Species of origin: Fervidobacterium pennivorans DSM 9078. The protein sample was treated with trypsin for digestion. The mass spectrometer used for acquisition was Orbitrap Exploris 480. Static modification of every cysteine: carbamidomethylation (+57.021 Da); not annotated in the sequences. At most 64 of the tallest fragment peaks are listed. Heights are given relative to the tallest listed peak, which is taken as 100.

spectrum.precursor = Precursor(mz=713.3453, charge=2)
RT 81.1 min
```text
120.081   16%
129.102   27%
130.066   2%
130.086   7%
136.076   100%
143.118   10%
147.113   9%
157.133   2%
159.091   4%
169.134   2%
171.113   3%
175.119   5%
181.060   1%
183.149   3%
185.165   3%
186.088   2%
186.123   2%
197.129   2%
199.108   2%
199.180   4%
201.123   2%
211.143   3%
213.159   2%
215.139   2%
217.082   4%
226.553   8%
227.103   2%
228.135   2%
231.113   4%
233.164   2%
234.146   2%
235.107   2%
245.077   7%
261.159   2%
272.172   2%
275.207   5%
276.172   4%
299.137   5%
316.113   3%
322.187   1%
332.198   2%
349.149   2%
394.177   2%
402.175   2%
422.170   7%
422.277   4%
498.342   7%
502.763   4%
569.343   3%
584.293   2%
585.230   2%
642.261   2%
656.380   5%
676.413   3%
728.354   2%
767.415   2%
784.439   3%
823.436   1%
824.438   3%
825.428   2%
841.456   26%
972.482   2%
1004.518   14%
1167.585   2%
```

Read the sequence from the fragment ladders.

A neutral mass of 1424.676 Da follows from the precursor at m/z 713.3453 with charge 2+.

y ions: C-terminus first, starting mass water plus a proton (19.018):
y1 147.113: +128.095 = K
y2 275.207: +128.094 = K
y3 422.277: +147.070 = F
y4 569.343: +147.066 = F
y5 656.380: +87.037 = S
y6 784.439: +128.059 = Q
y7 841.456: +57.017 = G
y8 1004.518: +163.062 = Y
y9 1167.585: +163.067 = Y
Delta mass, final y ion to intact peptide (MH+): 258.10 = perhaps E + E

b series (read from the N-terminus; start 1.007, a proton):
b? 422.170: +421.163 = an unread stretch
b? 585.230: +163.060 = Y
b? 642.261: +57.031 = G

Reading, N- to C-terminus: <258.10>YYGQSFFKK (unresolved stretches are given as masses).

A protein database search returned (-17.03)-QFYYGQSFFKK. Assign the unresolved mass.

- (-17.03)-QF: calculated 258.100, observed 258.10
Calculated mass 1424.676 Da; observed 1424.676 Da.

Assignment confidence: secure
Annotated peaks: F immonium at 120.08 | y1-H2O at 129.10 | y1-NH3 at 130.09 | Y immonium at 136.08 | y1 at 147.11 | int(GQ) at 186.09 | a2 at 231.11 | int(SF) at 235.11 | y2 at 275.21 | int(FK) at 276.17 | int(YGQ) at 349.15 | a3 at 394.18 | b3 at 422.17 | y3 at 422.28 | y8²⁺ at 502.76 | y4 at 569.34 | y9²⁺ at 584.29 | b4 at 585.23 | b5 at 642.26 | y5 at 656.38 | y6-NH3 at 767.42 | y6 at 784.44 | y7-H2O at 823.44 | y7-NH3 at 824.44 | y7 at 841.46 | y8 at 1004.52 | y9 at 1167.59